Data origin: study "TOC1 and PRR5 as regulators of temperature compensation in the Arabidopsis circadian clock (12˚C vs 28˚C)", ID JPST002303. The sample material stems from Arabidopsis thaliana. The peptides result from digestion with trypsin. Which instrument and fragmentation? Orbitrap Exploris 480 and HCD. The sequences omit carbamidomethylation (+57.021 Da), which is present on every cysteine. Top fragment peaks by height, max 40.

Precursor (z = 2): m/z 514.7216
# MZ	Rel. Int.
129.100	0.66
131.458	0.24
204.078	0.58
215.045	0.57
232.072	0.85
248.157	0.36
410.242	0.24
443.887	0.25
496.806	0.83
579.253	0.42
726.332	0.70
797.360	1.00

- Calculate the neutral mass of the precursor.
  By the relation M = (m/z − 1.00728) × 2, M is 1027.429 Da.

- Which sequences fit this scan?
  ACAFSEDTK
Probability correct: 99%

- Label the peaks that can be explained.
  797.360 (y7) | 232.072 (b2) | 726.332 (y6) | 129.100 (y1-18) | 204.078 (a2) | 579.253 (y5) | 248.157 (y2)

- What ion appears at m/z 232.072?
  m/z 232.072 is assigned as b2, that is, the first 2 residues (AC), charge 1+.

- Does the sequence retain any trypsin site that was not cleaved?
  Zero missed sites.

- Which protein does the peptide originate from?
  Serine-threonine kinase receptor-associated protein (At1g52730, Q9SSS7), residues 107 to 115.